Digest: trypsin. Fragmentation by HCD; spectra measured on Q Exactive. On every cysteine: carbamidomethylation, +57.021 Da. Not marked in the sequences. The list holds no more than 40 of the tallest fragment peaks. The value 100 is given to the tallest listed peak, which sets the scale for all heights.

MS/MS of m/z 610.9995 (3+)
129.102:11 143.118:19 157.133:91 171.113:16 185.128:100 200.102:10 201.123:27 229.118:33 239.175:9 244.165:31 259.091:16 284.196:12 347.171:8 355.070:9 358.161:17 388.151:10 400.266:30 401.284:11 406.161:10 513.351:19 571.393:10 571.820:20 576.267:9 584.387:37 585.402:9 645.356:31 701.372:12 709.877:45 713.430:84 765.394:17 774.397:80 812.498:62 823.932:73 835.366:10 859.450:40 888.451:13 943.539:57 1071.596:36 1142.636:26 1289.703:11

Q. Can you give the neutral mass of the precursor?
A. Result 1829.977 Da; calc: (m/z − 1.00728) × 3.

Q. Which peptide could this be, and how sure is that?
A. LAVEEFAQMVEALRPK [very high, 99%]

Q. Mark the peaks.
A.
185.128,b2
157.133,a2
713.430,y6
774.397,y13(2+)
823.932,y14(2+)
812.498,y7
943.539,y8
709.877,y12(2+)
859.450,y15(2+)
584.387,y5
1071.596,y9
229.118,int(VE)
645.356,y11(2+)
244.165,y2
400.266,y3
201.123,int(VE-CO)
1142.636,y10
571.820,y10(2+)
513.351,y4
143.118,int(AV-CO)
358.161,int(VEE)
765.394,y13-H2O(2+)
259.091,int(EE)
171.113,int(AV)
888.451,b8
284.196,b3
1289.703,y11
129.102,y1-H2O
200.102,int(AQ)
406.161,int(EEF)
388.151,int(EEF-H2O)
347.171,int(FAQ)